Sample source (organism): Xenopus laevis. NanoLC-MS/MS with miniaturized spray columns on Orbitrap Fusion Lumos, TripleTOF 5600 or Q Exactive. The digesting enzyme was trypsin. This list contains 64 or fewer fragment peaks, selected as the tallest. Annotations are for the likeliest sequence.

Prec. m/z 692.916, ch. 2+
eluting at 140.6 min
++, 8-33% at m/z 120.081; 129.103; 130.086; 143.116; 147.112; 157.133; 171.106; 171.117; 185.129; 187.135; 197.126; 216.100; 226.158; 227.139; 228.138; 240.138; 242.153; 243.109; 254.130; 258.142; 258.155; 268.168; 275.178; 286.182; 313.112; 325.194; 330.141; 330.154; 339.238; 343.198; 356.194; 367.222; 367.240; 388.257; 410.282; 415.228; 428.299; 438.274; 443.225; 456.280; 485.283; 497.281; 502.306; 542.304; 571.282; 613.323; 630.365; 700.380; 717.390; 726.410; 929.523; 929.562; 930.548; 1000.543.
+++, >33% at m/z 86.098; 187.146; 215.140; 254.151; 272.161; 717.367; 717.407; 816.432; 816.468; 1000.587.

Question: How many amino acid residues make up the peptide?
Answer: It has 13 residues.

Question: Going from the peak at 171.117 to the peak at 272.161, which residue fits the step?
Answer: A residue mass of 101.048, that of threonine (T), matches the observed gap of 101.044.

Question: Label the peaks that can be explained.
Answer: 147.112: y1 +K | 275.178: y2 +Q | 388.257: y3 +L | 502.306: y4 +N | 630.365: y5 +Q | 717.390: y6 +S | 816.468: y7 +V | 929.523: y8 +I | 1000.587: y9 +A | 171.117: b2 +GL | 272.161: b3 +T | 456.280: b5 +LA | 129.103: y1-H2O | 130.086: y1-NH3 | 258.142: y2-NH3 | 485.283: y4-NH3 | 613.323: y5-NH3 | 700.380: y6-NH3 | 254.151: b3-H2O | 367.240: b4-H2O | 438.274: b5-H2O | 143.116: a2 | 157.133: LA-CO internal | 185.129: LA internal | 187.146: LT-CO internal | 197.126: LT-H2O internal | 215.140: LT internal | 216.100: SQ internal | 228.138: NL internal | 242.153: LQ internal | 243.109: QN internal | 268.168: TLA-H2O internal | 286.182: TLA internal | 330.141: SQN internal | 356.194: QNL internal | 443.225: SQNL internal | 86.098: immonium L/I

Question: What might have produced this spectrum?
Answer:
1. GLTLAIVSQNLQK, 0.99

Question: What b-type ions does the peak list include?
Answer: b2, b3 and b5.